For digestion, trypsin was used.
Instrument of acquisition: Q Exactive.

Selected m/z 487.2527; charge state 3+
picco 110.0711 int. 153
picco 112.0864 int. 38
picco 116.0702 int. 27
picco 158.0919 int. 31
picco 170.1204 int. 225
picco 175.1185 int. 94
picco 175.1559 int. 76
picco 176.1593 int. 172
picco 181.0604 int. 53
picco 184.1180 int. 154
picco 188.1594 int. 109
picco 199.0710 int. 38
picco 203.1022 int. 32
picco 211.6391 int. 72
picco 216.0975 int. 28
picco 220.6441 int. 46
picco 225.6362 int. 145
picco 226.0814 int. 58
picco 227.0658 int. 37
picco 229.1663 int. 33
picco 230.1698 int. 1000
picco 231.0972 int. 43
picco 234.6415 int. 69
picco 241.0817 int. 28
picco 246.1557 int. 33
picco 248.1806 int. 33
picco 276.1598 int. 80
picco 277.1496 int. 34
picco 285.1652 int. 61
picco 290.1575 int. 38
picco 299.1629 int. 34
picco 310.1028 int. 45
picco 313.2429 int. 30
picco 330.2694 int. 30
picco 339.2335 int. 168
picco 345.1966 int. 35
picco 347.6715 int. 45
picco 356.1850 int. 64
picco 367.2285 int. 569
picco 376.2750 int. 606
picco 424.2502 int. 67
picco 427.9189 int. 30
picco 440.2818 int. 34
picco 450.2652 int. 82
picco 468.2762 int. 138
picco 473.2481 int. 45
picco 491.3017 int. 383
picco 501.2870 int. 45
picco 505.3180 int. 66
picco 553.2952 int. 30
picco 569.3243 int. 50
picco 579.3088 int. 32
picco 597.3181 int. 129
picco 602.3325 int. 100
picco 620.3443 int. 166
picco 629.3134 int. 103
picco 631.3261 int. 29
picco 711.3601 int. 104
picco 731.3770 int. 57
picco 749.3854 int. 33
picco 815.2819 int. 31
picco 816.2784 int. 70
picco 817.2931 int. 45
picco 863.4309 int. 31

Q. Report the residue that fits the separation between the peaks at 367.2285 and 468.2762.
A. The match is threonine (T): gap 101.0477, residue mass 101.0477.

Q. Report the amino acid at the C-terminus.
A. K, lysine.

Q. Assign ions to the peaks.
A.
230.1698: whole tag
376.2750: y1
367.2285: b1
491.3017: y2
339.2335: a1
620.3443: y3
184.1180: b1^2+
110.0711: immonium H
225.6362: b2-H2O^2+
468.2762: b2
597.3181: b3
711.3601: b4
602.3325: y3-H2O
450.2652: b2-H2O
234.6415: b2^2+
356.1850: b4^2+
731.3770: y4-H2O
569.3243: a3
347.6715: b4-NH3^2+
231.0972: internal TE
290.1575: b3-H2O^2+
440.2818: a2
299.1629: b3^2+
246.1557: y2^2+
749.3854: y4
579.3088: b3-H2O
203.1022: internal TE-CO
863.4309: y5

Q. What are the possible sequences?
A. (+229.16)-HTENEEDK(+229.16)
Reliability: almost certain

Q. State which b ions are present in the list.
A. b1, b2, b3 and b4.